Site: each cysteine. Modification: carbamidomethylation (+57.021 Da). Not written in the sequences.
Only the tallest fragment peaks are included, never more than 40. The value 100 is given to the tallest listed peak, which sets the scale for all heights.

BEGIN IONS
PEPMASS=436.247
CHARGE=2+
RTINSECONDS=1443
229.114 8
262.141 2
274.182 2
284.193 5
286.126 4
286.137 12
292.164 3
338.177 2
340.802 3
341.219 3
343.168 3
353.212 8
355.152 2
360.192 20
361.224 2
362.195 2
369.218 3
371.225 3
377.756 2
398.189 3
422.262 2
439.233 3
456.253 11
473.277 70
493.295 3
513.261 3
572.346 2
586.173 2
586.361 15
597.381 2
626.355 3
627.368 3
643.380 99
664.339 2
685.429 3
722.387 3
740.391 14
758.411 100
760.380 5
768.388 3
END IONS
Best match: LDGLLNAR, 0.99
Modified residues: none
Molecular formula: C37H66N12O12
Share of listed intensity explained: 82%
Bond coverage: 6 of 7
Observed mass: 870.479 Da
Fragment ions: b2 at 229.11 | int(GLL) at 284.19 | b3 at 286.14 | y3-NH3 at 343.17 | y3 at 360.19 | y4-NH3 at 456.25 | y4 at 473.28 | y5 at 586.36 | b6 at 626.36 | y6 at 643.38 | y7-H2O at 740.39 | y7 at 758.41

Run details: The protease used was trypsin.